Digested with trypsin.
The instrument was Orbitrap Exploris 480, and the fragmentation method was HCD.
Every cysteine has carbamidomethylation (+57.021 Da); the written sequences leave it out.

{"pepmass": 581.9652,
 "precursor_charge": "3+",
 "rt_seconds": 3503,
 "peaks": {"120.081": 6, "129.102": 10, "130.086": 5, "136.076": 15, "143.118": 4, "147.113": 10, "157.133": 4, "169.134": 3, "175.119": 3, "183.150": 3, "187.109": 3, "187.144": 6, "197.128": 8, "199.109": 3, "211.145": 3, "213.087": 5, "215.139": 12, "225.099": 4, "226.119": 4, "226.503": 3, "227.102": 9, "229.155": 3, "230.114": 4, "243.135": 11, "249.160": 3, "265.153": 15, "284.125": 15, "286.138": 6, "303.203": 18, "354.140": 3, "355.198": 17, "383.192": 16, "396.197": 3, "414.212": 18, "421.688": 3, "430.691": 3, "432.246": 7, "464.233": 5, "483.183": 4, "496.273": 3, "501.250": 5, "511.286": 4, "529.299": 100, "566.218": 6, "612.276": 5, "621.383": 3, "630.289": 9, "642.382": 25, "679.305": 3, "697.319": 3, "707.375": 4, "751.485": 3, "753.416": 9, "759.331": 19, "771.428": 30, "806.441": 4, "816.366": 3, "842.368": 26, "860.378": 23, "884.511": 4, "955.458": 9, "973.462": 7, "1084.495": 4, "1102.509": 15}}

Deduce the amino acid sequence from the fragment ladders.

The precursor has m/z 581.9652 and charge 3+, which gives a neutral mass of 1742.874 Da.

Stepping through the y ions from the C-terminus, beginning from water plus a proton (19.018):
y1 147.113: +128.095 = K
y ion 303.203: +156.090 = a gap that may be R, or G + V (this step gives no order)
y ion 432.246: +129.043 = E
y ion 529.299: +97.053 = P
y ion 642.382: +113.083 = L/I
y ion 771.428: +129.046 = E
y ion 884.511: +113.083 = L/I
Going from the last y ion to the whole peptide (MH+): 859.37 = residues left unassigned

b series, read from the N-terminus, beginning at a proton (1.007):
b ion 414.212: +413.205 = residues left unassigned
b ion 501.250: +87.038 = S
b ion 630.289: +129.039 = E
b ion 759.331: +129.042 = E
b ion 860.378: +101.047 = T
b ion 973.462: +113.084 = L/I
b ion 1102.509: +129.047 = E

So far the sequence reads {413.205}SEETLELPE{156.090}K, with masses in place of the unread parts. Read L as L or I.

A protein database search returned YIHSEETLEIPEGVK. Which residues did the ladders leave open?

413.205 Da is YIH, whose residues add up to 413.206.
156.090 Da is GV, whose residues add up to 156.090.
Calculated mass 1742.873 Da; observed 1742.874 Da.

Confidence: near certain
Labelled peaks: 147.113 [y1] | 303.203 [y3] | 432.246 [y4] | 529.299 [y5] | 265.153 [y5^2] | 642.382 [y6] | 771.428 [y7] | 884.511 [y8] | 414.212 [b3] | 501.250 [b4] | 630.289 [b5] | 759.331 [b6] | 860.378 [b7] | 430.691 [b7^2] | 973.462 [b8] | 1102.509 [b9] | 129.102 [y1-18] | 130.086 [y1-17] | 229.155 [y2-17] | 511.286 [y5-18] | 753.416 [y7-18] | 612.276 [b5-18] | 842.368 [b7-18] | 421.688 [b7-18^2] | 955.458 [b8-18] | 1084.495 [b9-18] | 249.160 [a2] | 183.150 [int IP-28] | 187.144 [int TL-28] | 197.128 [int TL-18] | 199.109 [int PE-28] | 211.145 [int IP] | 215.139 [int TL] | 225.099 [int HS] | 227.102 [int PE] | 243.135 [int LE] | 284.125 [int PEG] | 286.138 [int EGV] | 354.140 [int HSE] | 383.192 [int PEGV] | 483.183 [int HSEE] | 136.076 [imm(Y)]